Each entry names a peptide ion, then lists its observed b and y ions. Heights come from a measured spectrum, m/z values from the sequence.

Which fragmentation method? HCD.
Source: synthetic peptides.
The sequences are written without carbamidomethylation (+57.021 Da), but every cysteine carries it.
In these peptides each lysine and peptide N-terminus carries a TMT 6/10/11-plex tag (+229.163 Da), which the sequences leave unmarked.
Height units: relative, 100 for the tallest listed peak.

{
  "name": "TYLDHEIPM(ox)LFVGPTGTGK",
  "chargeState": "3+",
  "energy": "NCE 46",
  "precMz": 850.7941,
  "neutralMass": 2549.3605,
  "peak_list": {"722.392": [100, "b4"],"430.229": [39, "b5(2+)"],"494.750": [34, "b6(2+)"],"494.281": [22, "b2"],"433.297": [19, "y2"],"331.218": [16, "b1"],"859.451": [16, "b5"],"607.365": [15, "b3"],"376.276": [14, "y1"],"591.366": [14, "y4"],"846.488": [14, "y7"],"988.494": [14, "b6"],"789.467": [9, "y6"],"551.293": [8, "b7(2+)"],"534.345": [7, "y3"],"692.414": [7, "y5"],"945.557": [3, "y8"],"1101.578": [3, "b7"],"599.819": [2, "b8(2+)"],"673.337": [1, "b9(2+)"]}
}

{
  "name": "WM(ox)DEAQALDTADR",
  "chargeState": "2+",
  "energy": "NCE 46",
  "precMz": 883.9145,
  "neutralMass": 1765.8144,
  "peak_list": {"175.119": [100, "y1"],"462.231": [70, "y4"],"416.250": [22, "b1"],"361.183": [13, "y3"],"290.146": [7, "y2"],"960.474": [7, "y9"],"1089.517": [7, "y10"],"577.258": [6, "y5"],"761.379": [5, "y7"],"807.354": [5, "b4"],"678.312": [4, "b3"],"690.342": [3, "y6"],"878.392": [3, "b5"],"563.285": [2, "b2"],"889.437": [2, "y8"],"1204.544": [2, "y11"],"1006.450": [1, "b6"]}
}

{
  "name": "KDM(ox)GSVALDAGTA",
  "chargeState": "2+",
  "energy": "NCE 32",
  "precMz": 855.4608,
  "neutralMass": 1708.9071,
  "peak_list": {"696.384": [100, "b9(2+)"],"582.328": [57, "b7(2+)"],"546.810": [29, "b6(2+)"],"731.902": [27, "b10(2+)"],"638.870": [25, "b8(2+)"],"760.413": [23, "b11(2+)"],"702.455": [13, "b2"],"191.103": [10, "y2"],"810.937": [7, "b12(2+)"],"587.428": [5, "b1"],"1163.649": [5, "b7"],"248.124": [4, "y3"],"1092.612": [4, "b6"],"993.544": [2, "b5"],"1276.734": [2, "b8"],"1391.760": [2, "b9"],"319.161": [1, "y4"],"434.188": [1, "y5"]}
}

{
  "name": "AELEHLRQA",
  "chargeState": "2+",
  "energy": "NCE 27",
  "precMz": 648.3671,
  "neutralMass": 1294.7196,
  "peak_list": {"539.814": [100, "b7(2+)"],"672.377": [56, "b4"],"624.358": [49, "y5"],"603.843": [44, "b8(2+)"],"301.207": [29, "b1"],"430.250": [26, "b2"],"866.484": [14, "y7"],"995.527": [11, "y8"],"374.215": [9, "y3"],"405.221": [9, "b5(2+)"],"543.334": [9, "b3"],"809.435": [9, "b5"],"487.299": [7, "y4"],"753.400": [6, "y6"],"461.763": [5, "b6(2+)"],"218.114": [3, "y2"]}
}

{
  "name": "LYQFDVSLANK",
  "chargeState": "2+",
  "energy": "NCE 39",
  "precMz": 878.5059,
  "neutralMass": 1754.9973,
  "peak_list": {"343.254": [100, "b1"],"896.472": [40, "b5"],"376.276": [39, "y1"],"506.318": [39, "b2"],"490.319": [31, "y2"],"634.376": [29, "b3"],"561.356": [28, "y3"],"761.472": [20, "y5"],"860.540": [16, "y6"],"674.440": [11, "y4"],"995.540": [11, "b6"],"1082.572": [11, "b7"],"975.567": [8, "y7"],"1122.636": [8, "y8"],"781.445": [7, "b4"],"1413.758": [5, "y10"],"1195.656": [4, "b8"],"1250.694": [4, "y9"],"1266.693": [3, "b9"],"1380.736": [1, "b10"]}
}

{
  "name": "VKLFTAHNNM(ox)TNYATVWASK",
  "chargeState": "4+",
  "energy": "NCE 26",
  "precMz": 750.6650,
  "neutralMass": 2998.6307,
  "peak_list": {"720.424": [100, "y4"],"534.345": [78, "y3"],"463.308": [68, "y2"],"670.361": [46, "b13(3+)"],"694.040": [46, "b14(3+)"],"727.722": [41, "b15(3+)"],"360.716": [20, "y4(2+)"],"376.276": [20, "y1"],"920.540": [20, "y6"],"1140.614": [20, "b16(2+)"],"616.006": [17, "b12(3+)"],"819.493": [10, "y5"],"822.772": [10, "b17(3+)"],"1040.556": [10, "b14(2+)"],"1091.080": [10, "b15(2+)"],"760.745": [7, "b16(3+)"],"410.250": [5, "y5(2+)"],"923.506": [5, "b12(2+)"],"991.577": [5, "y7"]}
}